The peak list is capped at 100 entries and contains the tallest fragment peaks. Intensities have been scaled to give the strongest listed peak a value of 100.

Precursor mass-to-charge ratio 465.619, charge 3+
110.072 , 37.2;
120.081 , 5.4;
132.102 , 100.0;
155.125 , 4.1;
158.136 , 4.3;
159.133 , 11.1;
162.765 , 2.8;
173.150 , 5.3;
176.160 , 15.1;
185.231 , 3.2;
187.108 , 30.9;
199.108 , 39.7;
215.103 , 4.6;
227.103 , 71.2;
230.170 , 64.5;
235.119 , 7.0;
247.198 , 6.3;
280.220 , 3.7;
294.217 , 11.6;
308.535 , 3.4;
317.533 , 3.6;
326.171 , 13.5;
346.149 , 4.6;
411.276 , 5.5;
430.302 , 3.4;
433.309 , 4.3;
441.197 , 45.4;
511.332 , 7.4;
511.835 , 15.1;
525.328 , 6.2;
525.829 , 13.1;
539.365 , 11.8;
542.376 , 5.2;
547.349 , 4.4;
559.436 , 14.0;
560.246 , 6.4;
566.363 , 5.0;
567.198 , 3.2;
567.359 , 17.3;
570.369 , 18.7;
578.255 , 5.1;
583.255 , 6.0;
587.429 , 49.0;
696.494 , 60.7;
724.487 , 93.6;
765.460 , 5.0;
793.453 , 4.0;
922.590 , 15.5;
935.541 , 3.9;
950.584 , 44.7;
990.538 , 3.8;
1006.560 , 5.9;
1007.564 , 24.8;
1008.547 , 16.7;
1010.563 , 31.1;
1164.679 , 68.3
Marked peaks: y1 132.102, b1 587.429, b1^2 294.217, b2 724.487, b3^2 411.276, b4 950.584, b5^2 525.328, b6 1164.679, a1 559.436, a2 696.494, a4 922.590, internal VD-CO 187.108, internal PE-CO 199.108, internal VD 215.103, internal PE 227.103, internal HP 235.119, internal PEV 326.171, internal PEVD 441.197, Imm-H 110.072, whole tag 230.170
Top hit: (+229.16)-K(+229.16)HPEVDVL
Conf.: high, 99%
Other contenders: nothing close
Molecular formula: C58[13C]8H109N13[15N]2O17
Calculated mass: 1393.8335 Da
Backbone bonds with an ion: 7 of 7
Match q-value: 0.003
Protein: ATP-citrate synthase (ACLY, P53396)
Position in protein: 562-569
Observed mass: 1393.835 Da

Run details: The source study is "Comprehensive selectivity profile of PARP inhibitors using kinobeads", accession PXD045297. Source organism: Homo sapiens. Experimental condition: material: lysate mix of HEK293, K-562, HepG2 cells and placenta; method: kinobeads pull-down, TMT labelled. Protein cleavage by trypsin.